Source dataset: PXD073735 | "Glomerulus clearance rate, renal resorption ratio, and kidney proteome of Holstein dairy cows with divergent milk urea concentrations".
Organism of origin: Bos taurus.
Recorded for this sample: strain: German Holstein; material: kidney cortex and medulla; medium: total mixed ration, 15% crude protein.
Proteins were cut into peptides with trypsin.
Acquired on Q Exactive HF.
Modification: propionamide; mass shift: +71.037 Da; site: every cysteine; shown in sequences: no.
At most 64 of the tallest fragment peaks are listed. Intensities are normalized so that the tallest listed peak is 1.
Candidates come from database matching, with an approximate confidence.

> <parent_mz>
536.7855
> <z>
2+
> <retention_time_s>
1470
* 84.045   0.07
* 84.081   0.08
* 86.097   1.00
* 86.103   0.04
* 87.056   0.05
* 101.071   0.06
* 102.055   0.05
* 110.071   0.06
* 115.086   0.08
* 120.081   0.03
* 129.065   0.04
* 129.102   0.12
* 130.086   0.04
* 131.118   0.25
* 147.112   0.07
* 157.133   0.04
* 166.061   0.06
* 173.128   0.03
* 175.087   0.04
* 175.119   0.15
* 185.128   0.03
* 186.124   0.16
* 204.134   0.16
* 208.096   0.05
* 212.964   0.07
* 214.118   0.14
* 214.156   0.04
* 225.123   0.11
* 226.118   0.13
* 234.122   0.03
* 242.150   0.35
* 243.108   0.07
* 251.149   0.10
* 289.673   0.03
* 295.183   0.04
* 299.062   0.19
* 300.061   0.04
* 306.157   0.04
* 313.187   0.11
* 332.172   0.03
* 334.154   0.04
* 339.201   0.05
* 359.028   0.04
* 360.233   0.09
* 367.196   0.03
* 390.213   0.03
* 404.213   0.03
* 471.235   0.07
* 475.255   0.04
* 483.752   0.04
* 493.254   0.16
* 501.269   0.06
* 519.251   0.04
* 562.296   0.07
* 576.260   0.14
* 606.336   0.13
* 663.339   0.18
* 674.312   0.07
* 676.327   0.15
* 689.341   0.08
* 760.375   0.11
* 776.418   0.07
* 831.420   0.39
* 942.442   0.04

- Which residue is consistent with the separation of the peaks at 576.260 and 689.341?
  The spacing of 113.081 matches leucine or isoleucine (L/I), whose residue mass is 113.084.

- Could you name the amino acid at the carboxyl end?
  Residue: lysine (K).

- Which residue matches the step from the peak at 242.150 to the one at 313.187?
  A gap of 71.037 fits alanine (A), residue mass 71.037.

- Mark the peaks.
  y1 = 147.11; y3 = 404.21; y5 = 576.26; y6 = 689.34; y7 = 760.38; y8 = 831.42; b2 = 242.15; b3 = 313.19; y1-H2O = 129.10; y1-NH3 = 130.09; y9-NH3 = 942.44; y9-H2O^2+ = 471.24; b2-NH3 = 225.12; b4-NH3 = 367.20; a2 = 214.16; internal-AL-CO = 157.13; internal-AL = 185.13; E-H2O immonium = 84.05; K-NH3 immonium = 84.08; L/I immonium = 86.10; Q immonium = 101.07; E immonium = 102.06

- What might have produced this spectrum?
  LQAALGDQEK
Assignment confidence: 99%
Next best: none found
Further peaks fit a co-eluting peptide: IHNQIPQITSDGKR/3 at m/z 536.29, with y1 = 175.12; b2 = 251.15; y3 = 360.23; b4 = 493.25; y5 = 562.30; b5 = 606.34; y6 = 663.34